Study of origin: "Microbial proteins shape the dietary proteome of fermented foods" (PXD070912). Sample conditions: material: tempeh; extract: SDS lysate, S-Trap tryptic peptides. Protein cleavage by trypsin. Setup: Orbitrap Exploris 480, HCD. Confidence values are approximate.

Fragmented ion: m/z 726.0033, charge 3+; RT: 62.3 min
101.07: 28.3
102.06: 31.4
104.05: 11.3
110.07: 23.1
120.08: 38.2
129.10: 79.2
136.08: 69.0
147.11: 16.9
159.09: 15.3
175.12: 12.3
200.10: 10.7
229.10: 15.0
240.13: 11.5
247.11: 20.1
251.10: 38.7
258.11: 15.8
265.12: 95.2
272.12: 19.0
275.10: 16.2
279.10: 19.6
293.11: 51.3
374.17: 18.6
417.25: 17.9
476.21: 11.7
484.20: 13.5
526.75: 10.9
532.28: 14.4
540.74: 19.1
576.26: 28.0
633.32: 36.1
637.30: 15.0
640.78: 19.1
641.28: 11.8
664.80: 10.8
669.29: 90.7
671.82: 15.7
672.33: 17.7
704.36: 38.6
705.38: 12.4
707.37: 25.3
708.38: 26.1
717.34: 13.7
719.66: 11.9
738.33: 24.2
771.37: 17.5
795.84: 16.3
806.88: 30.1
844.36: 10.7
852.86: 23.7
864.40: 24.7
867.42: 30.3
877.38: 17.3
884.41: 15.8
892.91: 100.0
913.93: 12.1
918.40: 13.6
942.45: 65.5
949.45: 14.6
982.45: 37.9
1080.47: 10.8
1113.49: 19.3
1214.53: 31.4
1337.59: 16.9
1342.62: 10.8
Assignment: EYVGDAAQKTMDYATDAAQK - 0.99
Modifications: none | Precursor mass error: +4.2 ppm | Share of listed intensity explained: 63% | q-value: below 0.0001 | Measured neutral mass: 2174.988 Da | Stretches of unproven order: E1-Y2, A7-Q8, A17-Q19
Peak identities: 147.11 [y1+ +K]; 417.25 [y4+ +AAQ]; 532.28 [y5+ +D]; 633.32 [y6+ +T]; 704.36 [y7+ +A]; 867.42 [y8+ +Y]; 982.45 [y9+ +D]; 1113.49 [y10+ +M]; 1214.53 [y11+ +T]; 1342.62 [y12+ +K]; 671.82 [y12++]; 771.37 [y14++ +AQ]; 806.88 [y15++ +A]; 864.40 [y16++ +D]; 892.91 [y17++ +G]; 942.45 [y18++ +V]; 293.11 [b2+ +EY]; 129.10 [y1-H2O+]; 884.41 [y17-NH3++]; 275.10 [b2-H2O+]; 374.17 [b3-H2O+]; 102.06 [a1+]; 265.12 [a2+]; 200.10 [internal AQ]; 251.10 [internal DY-CO]; 258.11 [internal DAA]; 272.12 [internal VGD]; 279.10 [internal DY]; 101.07 [immonium Q]; 104.05 [immonium M]; 136.08 [immonium Y]; 672.33 [y12++ isotope]